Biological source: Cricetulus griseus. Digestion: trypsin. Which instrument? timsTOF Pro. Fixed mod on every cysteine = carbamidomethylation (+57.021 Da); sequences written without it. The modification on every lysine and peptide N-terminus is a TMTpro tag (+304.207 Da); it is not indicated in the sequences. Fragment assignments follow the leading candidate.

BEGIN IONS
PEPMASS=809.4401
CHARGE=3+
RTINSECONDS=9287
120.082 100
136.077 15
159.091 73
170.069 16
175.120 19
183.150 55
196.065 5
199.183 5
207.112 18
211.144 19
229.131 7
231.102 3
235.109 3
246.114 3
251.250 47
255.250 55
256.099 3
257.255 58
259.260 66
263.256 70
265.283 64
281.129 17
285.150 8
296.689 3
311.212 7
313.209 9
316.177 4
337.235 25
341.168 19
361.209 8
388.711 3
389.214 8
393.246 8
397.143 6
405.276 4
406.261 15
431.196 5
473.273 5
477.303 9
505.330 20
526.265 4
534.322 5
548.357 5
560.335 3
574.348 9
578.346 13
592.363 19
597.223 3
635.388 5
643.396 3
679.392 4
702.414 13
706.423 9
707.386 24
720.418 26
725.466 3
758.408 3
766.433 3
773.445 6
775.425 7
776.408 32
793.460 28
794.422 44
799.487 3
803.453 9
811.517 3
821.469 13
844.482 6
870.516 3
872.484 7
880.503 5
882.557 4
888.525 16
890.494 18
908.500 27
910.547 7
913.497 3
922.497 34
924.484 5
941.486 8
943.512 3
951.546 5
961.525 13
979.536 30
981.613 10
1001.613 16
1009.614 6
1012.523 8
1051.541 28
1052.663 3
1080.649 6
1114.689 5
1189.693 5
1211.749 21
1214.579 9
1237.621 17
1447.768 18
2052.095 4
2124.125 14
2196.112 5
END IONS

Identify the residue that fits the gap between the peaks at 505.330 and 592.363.
Between the peaks lies a gap of 87.033, matching serine (S), for which the residue mass is 87.032.

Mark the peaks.
* 120.082 = immonium F
* 159.091 = immonium W
* 175.120 = y1
* 406.261 = b1
* 505.330 = b2
* 526.265 = int. PIWE
* 548.357 = y4
* 574.348 = b3-H2O
* 592.363 = b3
* 635.388 = y5
* 702.414 = b4-H2O
* 706.423 = y6
* 720.418 = b4
* 793.460 = y7
* 794.422 = y14-H2O++
* 803.453 = b5-H2O
* 821.469 = b5
* 880.503 = a6
* 890.494 = b6-H2O
* 908.500 = b6
* 922.497 = y8
* 951.546 = a7
* 961.525 = b7-H2O
* 979.536 = b7
* 1051.541 = y9
* 1237.621 = y10
* 1447.768 = y12

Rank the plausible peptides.
TVSQTSAPIWEESASFLIR
Confidence: 0.90

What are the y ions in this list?
y1, y4, y5, y6, y7, y8, y9, y10 and y12.